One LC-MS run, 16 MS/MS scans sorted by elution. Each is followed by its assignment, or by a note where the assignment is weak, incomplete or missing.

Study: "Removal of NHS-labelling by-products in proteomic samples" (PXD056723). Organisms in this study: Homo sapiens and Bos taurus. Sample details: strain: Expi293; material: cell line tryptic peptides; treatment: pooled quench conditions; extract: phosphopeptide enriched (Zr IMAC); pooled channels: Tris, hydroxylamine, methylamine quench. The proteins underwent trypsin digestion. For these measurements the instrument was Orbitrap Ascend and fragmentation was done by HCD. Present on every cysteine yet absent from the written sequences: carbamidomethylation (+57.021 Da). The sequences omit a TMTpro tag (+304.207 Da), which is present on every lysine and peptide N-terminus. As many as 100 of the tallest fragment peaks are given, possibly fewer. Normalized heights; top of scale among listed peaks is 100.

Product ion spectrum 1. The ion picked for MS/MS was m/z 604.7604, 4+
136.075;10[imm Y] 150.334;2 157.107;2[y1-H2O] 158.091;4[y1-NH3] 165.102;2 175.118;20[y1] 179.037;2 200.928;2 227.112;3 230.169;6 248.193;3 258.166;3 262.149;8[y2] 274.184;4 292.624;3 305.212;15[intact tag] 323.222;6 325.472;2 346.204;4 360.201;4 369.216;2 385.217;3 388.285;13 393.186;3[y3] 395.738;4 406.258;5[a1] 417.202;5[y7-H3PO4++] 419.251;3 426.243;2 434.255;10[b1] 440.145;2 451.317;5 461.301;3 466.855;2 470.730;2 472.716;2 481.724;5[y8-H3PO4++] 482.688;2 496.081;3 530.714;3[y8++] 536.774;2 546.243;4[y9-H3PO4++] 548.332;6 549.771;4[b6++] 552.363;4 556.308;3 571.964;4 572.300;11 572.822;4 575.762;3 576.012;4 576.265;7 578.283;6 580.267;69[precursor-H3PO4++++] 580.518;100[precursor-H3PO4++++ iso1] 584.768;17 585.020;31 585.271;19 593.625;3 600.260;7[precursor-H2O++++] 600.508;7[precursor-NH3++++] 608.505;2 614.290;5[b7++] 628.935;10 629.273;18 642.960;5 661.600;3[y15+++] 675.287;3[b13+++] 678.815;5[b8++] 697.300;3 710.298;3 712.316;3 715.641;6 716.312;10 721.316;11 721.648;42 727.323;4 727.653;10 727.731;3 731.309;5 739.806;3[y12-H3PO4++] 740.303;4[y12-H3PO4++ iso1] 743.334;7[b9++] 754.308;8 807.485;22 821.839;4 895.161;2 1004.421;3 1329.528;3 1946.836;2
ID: ESRYEEEEEQS[+79.9663]RSMSR, 50%; else ESRYEEEEEQSRS[+79.9663]MSR, 45%

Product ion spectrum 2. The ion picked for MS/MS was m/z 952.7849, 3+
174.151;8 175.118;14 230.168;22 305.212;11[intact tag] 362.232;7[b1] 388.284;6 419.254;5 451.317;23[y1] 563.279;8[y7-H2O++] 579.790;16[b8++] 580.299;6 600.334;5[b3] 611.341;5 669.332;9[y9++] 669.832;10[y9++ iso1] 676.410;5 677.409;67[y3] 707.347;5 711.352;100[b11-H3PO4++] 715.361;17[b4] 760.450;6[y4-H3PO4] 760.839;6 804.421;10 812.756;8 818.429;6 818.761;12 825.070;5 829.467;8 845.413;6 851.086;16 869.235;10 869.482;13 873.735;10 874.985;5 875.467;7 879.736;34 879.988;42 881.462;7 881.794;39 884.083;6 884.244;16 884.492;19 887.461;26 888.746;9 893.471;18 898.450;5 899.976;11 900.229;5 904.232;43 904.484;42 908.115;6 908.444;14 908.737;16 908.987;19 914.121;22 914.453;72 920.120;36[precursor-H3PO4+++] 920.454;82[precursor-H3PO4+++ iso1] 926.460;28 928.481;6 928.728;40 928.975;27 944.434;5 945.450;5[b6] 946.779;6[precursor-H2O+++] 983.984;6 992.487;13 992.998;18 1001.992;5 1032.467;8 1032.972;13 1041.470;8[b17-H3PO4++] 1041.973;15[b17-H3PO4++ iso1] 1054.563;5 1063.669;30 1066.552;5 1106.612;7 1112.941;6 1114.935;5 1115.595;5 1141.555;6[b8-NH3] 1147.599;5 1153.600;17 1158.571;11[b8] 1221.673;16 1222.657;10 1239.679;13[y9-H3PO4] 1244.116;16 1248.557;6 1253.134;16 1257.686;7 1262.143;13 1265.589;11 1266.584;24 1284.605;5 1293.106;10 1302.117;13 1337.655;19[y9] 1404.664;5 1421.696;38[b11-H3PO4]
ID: GHTDTEGRPPS[+79.9663]PPPTST[+79.9663]PEK, 60%; else GHTDTEGRPPS[+79.9663]PPPTS[+79.9663]TPEK, 15%; else GHTDTEGRPPS[+79.9663]PPPT[+79.9663]STPEK, 10%
Species: Homo sapiens

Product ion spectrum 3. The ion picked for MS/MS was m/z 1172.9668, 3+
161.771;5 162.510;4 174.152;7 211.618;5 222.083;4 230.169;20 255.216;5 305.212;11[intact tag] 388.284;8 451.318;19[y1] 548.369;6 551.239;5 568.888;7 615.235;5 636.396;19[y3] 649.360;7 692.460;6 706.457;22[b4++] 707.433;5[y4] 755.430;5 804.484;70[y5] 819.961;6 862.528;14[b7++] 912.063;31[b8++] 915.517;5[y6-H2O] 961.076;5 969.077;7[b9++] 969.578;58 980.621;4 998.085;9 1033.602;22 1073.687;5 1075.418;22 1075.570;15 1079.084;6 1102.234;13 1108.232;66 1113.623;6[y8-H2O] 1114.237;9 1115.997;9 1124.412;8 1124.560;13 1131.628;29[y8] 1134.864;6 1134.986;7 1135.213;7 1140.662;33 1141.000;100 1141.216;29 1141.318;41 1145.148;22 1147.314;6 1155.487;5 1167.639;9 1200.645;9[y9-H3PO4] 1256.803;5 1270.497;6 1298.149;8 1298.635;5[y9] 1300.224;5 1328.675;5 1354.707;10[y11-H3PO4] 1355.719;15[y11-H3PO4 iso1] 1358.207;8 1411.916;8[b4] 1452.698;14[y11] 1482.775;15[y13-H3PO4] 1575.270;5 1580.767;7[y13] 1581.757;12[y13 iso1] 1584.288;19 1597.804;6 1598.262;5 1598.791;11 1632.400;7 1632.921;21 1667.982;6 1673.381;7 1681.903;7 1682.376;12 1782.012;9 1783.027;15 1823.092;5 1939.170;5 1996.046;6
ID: KNQKPSQVNGAPGS[+79.9663]PTEPAGQK, 98%
Theoretical neutral mass: 3515.9244 Da
Cleavages seen: 11 of 21
Species: Homo sapiens

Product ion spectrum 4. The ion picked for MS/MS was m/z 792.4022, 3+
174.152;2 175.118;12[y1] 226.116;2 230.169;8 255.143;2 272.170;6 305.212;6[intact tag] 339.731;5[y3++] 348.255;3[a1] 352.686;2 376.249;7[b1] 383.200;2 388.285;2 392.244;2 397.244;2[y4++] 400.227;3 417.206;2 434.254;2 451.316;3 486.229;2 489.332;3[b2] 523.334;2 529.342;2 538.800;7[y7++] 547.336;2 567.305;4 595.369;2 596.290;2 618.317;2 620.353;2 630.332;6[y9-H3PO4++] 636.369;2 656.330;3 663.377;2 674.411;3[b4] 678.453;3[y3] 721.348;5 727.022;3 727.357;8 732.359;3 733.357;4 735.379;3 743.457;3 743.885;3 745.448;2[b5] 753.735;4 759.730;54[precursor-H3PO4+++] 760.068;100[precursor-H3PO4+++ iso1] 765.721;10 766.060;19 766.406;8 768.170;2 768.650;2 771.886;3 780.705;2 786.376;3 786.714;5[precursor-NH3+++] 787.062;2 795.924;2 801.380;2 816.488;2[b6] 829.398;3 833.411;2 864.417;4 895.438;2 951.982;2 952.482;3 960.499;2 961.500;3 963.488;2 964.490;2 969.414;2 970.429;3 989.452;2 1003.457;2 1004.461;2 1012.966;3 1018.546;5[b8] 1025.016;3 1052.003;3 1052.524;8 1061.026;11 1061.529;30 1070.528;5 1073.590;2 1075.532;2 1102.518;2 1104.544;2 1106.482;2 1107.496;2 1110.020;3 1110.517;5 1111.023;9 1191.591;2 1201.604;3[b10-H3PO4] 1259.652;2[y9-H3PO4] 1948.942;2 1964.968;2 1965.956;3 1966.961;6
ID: ALGQAASDNS[+79.9663]GPEDAKR, 90%
Theoretical neutral mass: 2374.1775 Da
Cleavages seen: 10 of 16

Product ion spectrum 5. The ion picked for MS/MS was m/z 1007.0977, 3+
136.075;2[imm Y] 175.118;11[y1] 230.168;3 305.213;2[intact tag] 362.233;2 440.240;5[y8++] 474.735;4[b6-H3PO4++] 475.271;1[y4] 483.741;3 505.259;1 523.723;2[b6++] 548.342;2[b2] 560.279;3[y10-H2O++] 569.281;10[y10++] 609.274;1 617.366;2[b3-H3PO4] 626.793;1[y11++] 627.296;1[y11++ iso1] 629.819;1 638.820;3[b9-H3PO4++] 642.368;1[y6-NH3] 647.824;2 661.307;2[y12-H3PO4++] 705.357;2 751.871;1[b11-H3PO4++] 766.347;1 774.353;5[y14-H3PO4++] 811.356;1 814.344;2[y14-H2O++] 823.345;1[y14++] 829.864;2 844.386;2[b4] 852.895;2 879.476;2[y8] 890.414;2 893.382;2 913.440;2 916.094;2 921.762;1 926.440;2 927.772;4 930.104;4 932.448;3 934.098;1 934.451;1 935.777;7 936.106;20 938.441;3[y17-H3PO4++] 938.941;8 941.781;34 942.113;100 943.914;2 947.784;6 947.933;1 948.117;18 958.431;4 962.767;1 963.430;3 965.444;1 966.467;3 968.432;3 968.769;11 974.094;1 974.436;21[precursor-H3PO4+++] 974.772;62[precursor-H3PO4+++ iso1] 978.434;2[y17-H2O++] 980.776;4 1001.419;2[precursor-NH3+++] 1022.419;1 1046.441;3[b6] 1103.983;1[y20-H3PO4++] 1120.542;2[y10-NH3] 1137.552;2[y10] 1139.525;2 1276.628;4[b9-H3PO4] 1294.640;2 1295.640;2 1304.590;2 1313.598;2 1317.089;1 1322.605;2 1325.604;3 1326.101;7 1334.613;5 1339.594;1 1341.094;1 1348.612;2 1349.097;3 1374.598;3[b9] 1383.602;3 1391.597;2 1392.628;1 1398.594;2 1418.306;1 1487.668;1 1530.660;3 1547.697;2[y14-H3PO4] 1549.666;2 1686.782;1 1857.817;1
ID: SRS[+79.9663]ESDLSQPES[+79.9663]DEEGYALSGRR, 75%; else S[+79.9663]RSESDLSQPES[+79.9663]DEEGYALSGRR, 15%; else SRSES[+79.9663]DLSQPES[+79.9663]DEEGYALSGRR, 5%

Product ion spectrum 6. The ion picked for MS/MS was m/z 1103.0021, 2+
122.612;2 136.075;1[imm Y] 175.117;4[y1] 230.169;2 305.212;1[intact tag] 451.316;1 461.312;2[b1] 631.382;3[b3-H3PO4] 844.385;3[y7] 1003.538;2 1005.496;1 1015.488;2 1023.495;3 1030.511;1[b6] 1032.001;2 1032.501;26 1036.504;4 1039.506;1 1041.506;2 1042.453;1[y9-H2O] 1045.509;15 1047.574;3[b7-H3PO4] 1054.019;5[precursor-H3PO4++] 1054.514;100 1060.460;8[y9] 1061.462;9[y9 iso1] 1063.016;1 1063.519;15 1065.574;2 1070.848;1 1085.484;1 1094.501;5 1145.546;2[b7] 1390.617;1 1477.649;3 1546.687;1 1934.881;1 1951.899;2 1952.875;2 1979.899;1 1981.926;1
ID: RTS[+79.9663]STLDSEGTFNSYR, 45%; else RTSS[+79.9663]TLDSEGTFNSYR, 20%; else RT[+79.9663]SSTLDSEGTFNSYR, 20%; else RTSST[+79.9663]LDSEGTFNSYR, 5%
Species: Homo sapiens

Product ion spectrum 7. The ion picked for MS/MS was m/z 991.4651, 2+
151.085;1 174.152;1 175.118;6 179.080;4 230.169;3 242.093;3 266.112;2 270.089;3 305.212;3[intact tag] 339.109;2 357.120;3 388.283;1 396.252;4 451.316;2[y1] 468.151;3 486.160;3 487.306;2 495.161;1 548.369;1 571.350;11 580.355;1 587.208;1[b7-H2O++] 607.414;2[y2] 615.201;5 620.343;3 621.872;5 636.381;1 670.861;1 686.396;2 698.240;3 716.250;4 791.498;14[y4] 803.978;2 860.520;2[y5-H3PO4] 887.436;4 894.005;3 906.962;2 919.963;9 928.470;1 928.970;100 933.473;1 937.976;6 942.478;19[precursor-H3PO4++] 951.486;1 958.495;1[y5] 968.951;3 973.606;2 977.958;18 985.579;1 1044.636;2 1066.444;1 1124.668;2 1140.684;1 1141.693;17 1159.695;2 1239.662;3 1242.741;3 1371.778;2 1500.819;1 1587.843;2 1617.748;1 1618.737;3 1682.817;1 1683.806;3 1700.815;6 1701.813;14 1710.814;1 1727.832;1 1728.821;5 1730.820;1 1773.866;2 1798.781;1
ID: DHQT[+79.9663]TGS[+79.9663]PSRK, 55%; else DHQTT[+79.9663]GS[+79.9663]PSRK, 35%
Species: Homo sapiens

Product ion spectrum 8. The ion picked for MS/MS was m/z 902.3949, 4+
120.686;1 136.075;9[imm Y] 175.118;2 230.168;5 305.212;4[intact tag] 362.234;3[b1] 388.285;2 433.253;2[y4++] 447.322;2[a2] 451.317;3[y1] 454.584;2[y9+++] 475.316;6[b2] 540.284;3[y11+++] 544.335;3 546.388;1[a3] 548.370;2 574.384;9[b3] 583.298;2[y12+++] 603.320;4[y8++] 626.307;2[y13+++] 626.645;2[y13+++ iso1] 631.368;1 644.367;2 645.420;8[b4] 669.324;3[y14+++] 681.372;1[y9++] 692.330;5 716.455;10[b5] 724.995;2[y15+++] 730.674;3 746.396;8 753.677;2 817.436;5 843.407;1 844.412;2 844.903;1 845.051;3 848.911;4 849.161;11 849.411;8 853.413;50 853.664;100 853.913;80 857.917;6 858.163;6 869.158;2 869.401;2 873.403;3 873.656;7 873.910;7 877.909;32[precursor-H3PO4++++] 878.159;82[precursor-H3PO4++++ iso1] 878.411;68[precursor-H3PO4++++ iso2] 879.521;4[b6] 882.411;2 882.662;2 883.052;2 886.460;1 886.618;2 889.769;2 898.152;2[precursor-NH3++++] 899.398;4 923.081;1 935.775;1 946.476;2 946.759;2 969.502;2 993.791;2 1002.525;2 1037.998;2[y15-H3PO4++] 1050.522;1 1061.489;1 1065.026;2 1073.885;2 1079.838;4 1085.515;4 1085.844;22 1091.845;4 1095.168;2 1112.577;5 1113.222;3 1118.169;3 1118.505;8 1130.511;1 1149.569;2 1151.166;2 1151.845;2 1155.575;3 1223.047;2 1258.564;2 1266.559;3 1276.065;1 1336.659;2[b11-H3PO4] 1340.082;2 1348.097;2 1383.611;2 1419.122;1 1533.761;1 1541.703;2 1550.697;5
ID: GLVAAYS[+79.9663]GESDS[+79.9663]EEEQERGGPEREEK, 75%; else GLVAAYSGES[+79.9663]DS[+79.9663]EEEQERGGPEREEK, 15%

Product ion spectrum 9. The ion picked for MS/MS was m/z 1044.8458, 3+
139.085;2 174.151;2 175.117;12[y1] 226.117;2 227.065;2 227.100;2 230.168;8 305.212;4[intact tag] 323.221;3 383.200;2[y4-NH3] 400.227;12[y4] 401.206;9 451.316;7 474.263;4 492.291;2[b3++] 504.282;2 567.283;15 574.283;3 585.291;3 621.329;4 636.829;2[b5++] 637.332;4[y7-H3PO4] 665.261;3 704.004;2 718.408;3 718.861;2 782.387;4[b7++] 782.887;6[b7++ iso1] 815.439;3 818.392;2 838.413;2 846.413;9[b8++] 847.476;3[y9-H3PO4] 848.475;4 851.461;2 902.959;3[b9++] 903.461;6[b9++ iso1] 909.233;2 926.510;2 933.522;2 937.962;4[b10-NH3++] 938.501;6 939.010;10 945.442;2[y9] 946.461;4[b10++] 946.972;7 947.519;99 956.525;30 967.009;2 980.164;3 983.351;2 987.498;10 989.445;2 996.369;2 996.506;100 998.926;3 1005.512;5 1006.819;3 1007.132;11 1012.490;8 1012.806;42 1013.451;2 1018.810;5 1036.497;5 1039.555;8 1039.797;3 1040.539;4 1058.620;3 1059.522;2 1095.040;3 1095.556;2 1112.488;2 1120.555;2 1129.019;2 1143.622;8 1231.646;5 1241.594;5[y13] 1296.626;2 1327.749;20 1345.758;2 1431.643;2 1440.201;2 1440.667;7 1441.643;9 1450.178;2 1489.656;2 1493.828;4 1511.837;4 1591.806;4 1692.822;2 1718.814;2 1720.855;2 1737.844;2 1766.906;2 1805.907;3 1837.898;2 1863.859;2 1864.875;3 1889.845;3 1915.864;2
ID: MKDCEYQQISPGAAPLPAS[+79.9663]PGAR, 90%
Theoretical neutral mass: 3131.5430 Da
Cleavages seen: 9 of 22
Species: Homo sapiens

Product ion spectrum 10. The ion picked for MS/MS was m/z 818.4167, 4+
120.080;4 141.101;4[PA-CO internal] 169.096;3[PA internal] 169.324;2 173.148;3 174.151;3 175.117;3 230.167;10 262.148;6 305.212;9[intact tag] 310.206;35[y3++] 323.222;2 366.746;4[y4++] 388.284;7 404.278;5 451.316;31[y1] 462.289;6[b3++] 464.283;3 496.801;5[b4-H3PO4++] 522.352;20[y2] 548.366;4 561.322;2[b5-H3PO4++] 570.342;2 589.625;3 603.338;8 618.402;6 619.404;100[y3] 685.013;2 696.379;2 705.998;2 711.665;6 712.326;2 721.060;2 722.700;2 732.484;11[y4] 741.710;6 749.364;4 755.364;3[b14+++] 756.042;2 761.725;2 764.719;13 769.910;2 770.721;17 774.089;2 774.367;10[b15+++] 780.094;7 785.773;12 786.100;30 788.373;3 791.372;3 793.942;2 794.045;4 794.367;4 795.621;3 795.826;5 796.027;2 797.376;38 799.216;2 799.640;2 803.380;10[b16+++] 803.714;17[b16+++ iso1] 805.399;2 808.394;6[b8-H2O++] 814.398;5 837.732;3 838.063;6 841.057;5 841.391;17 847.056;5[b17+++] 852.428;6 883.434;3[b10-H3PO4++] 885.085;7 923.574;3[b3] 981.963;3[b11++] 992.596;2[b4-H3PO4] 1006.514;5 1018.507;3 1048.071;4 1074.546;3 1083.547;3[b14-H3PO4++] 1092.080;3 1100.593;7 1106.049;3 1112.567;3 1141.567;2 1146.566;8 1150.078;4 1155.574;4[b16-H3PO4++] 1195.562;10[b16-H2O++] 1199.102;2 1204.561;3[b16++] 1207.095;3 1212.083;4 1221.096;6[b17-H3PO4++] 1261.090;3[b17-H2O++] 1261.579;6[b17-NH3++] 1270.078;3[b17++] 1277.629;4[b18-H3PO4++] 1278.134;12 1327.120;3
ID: KADS[+79.9663]EEERDDVSTLGSMLPAK, 99%
Theoretical neutral mass: 3269.6672 Da
Cleavages seen: 9 of 20
Species: Homo sapiens

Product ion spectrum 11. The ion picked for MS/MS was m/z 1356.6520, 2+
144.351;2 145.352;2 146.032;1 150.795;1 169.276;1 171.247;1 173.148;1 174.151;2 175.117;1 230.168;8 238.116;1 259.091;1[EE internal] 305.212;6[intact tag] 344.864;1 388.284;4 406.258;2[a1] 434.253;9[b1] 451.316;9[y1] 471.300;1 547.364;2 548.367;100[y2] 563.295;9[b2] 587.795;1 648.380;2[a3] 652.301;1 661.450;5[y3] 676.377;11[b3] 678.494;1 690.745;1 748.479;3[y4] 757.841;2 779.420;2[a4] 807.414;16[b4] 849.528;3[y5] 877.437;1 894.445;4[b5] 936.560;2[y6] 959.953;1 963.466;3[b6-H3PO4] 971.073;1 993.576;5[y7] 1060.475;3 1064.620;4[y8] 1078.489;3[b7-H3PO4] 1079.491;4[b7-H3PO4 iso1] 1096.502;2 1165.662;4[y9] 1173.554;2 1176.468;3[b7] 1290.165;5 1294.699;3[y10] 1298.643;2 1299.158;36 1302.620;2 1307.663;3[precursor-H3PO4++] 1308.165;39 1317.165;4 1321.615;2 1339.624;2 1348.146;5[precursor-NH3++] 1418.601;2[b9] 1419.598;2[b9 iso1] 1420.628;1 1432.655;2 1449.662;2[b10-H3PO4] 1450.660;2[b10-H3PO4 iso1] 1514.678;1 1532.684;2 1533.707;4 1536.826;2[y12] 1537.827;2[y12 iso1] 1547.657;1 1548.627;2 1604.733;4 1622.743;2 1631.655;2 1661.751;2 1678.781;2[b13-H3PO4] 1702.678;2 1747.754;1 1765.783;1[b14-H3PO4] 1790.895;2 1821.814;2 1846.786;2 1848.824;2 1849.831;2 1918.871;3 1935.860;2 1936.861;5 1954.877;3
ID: EELMSS[+79.9663]DLEETAGSTSIPK, 90%; else EELMS[+79.9663]SDLEETAGSTSIPK, 5%
Theoretical neutral mass: 2711.3110 Da
Cleavages seen: 16 of 18
Species: Homo sapiens

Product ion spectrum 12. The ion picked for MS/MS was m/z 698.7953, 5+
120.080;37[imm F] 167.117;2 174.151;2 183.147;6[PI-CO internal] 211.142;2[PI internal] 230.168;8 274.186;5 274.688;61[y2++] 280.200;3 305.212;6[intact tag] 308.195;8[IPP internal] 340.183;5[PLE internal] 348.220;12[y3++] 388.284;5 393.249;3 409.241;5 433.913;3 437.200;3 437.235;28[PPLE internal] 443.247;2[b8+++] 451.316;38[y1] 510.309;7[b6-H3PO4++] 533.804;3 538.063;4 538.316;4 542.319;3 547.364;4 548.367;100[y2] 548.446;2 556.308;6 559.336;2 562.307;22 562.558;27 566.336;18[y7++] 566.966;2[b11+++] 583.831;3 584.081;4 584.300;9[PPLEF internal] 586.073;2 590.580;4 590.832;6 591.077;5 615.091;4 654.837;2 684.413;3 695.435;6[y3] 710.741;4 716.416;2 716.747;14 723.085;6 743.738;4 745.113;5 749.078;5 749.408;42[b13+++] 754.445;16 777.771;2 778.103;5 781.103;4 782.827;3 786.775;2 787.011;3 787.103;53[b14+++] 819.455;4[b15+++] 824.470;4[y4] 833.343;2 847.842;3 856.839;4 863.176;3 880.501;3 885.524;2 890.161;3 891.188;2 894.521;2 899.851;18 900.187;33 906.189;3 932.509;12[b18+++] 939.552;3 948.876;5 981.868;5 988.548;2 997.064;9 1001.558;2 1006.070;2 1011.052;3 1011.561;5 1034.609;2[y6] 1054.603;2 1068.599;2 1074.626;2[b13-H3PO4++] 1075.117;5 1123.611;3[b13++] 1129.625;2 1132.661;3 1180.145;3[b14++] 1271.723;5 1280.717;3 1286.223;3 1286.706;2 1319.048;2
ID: VHRPRS[+79.9663]PILEEKDIPPLEFPK, 99%
Theoretical neutral mass: 3488.9730 Da
Cleavages seen: 9 of 20

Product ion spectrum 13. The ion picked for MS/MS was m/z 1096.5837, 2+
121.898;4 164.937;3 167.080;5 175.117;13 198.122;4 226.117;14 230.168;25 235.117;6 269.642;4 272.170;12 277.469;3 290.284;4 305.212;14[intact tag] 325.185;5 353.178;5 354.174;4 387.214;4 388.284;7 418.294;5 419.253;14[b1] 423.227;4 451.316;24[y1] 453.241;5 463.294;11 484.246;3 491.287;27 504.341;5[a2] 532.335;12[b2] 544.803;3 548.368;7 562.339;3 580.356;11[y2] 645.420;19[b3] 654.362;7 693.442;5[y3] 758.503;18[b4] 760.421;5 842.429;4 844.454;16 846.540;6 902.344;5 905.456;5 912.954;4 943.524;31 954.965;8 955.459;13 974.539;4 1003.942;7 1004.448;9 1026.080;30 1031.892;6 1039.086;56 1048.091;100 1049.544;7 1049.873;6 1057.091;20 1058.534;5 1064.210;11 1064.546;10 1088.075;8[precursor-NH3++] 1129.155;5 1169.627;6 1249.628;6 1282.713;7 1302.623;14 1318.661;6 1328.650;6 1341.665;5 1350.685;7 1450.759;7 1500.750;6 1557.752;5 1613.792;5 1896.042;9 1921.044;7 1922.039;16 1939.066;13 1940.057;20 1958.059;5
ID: NLLLSTS[+79.9663]EEQIEK, 35%; else NLLLST[+79.9663]SEEQIEK, 25%; else NLLLS[+79.9663]TSEEQIEK, 25%
Species: Homo sapiens

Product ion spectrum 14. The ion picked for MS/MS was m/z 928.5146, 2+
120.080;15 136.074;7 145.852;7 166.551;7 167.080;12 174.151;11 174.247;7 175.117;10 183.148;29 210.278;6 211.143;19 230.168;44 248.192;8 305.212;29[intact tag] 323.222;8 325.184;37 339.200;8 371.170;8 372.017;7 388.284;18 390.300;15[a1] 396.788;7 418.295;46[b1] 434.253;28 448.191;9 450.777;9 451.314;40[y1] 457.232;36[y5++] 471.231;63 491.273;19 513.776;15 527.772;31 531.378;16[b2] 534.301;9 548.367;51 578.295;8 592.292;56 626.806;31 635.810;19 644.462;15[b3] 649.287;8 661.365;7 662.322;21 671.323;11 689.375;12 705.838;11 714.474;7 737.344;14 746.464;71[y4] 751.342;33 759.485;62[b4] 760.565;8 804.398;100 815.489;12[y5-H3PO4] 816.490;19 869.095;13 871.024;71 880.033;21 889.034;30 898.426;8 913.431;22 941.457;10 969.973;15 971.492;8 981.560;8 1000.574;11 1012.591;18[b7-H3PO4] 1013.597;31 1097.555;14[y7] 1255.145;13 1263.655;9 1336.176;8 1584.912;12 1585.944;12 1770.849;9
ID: LLLDPSS[+79.9663]PPTK, 90%; else LLLDPS[+79.9663]SPPTK, 10%
Theoretical neutral mass: 1855.0353 Da
Cleavages seen: 7 of 10

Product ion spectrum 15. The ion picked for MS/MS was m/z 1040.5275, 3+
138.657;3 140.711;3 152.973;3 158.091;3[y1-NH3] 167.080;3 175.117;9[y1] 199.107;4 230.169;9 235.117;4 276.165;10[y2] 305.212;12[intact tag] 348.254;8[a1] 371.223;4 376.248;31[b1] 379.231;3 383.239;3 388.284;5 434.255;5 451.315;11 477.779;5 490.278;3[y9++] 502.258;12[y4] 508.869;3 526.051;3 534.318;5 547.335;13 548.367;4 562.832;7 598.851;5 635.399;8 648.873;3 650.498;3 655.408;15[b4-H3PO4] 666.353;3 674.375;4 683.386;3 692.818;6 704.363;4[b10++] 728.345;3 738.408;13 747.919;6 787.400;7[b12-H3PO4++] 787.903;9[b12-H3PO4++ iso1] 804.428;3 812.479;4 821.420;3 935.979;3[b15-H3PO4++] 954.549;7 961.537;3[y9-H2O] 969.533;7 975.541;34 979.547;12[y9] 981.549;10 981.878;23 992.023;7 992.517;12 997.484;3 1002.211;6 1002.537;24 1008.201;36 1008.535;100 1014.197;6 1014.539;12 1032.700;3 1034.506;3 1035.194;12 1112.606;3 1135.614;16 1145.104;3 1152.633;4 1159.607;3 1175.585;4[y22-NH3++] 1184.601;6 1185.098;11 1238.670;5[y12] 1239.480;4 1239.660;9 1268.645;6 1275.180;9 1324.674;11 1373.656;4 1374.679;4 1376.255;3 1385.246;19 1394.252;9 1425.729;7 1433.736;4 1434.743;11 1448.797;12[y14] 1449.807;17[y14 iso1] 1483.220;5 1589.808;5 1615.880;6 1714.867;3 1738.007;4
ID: APLS[+79.9663]PSLNSRPS[+79.9663]PISATPPALVPETR, 75%; else APLSPS[+79.9663]LNSRPS[+79.9663]PISATPPALVPETR, 5%; else anything else, 20%

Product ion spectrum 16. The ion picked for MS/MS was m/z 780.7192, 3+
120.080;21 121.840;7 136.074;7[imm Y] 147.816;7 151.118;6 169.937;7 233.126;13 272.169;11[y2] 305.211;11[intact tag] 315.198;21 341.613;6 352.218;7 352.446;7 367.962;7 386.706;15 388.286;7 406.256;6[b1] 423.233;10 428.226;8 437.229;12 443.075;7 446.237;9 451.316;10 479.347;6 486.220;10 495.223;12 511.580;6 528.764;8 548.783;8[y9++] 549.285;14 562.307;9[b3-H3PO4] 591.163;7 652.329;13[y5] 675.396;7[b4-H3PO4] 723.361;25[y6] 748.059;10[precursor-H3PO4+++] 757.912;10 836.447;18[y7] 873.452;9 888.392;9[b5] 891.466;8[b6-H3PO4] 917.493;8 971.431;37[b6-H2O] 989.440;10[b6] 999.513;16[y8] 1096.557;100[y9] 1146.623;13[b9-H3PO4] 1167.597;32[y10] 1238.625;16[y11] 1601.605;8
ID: TS[+79.9663]SLDTLAAPYLAGHWPR, 55%; else TSS[+79.9663]LDTLAAPYLAGHWPR, 40%